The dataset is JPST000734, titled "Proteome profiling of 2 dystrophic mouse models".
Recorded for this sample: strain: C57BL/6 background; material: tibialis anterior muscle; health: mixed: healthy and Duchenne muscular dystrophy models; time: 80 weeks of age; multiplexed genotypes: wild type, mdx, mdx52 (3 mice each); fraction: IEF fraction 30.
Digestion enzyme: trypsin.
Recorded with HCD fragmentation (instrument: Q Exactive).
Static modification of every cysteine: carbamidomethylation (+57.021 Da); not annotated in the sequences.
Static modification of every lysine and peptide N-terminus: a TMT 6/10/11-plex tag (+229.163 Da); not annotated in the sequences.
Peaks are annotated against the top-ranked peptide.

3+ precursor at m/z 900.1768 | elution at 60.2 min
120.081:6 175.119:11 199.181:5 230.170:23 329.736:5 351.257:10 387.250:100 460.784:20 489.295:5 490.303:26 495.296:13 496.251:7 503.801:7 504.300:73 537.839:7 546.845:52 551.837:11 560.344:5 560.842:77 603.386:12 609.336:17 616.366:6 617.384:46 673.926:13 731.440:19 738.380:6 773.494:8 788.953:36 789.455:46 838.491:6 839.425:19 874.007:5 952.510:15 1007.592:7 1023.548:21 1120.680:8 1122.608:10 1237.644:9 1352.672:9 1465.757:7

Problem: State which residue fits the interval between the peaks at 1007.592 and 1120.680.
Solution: Difference 113.088, in line with leucine or isoleucine (L/I) (residue mass 113.084).

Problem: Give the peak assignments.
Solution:
* 387.250 = b3^2+
* 560.842 = b6^2+
* 504.300 = b5^2+
* 789.455 = b10^2+ isotope
* 617.384 = b7^2+
* 788.953 = b10^2+
* 230.170 = tag ion
* 1023.548 = y9
* 460.784 = b4^2+
* 839.425 = y7
* 731.440 = b9^2+
* 609.336 = y5
* 952.510 = y8
* 495.296 = b5-H2O^2+
* 673.926 = b8^2+
* 175.119 = y1
* 551.837 = b6-H2O^2+
* 1122.608 = y10
* 1237.644 = y11
* 1352.672 = y12
* 773.494 = b3
* 1120.680 = b6
* 496.251 = y4
* 1465.757 = y13
* 1007.592 = b5
* 120.081 = F immonium
* 738.380 = y6
* 838.491 = b11^2+
* 329.736 = b2^2+
* 874.007 = b12^2+

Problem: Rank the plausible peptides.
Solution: AKDFSLILDDVAITELSFSR
Est. probability: 0.99
Could also be: none close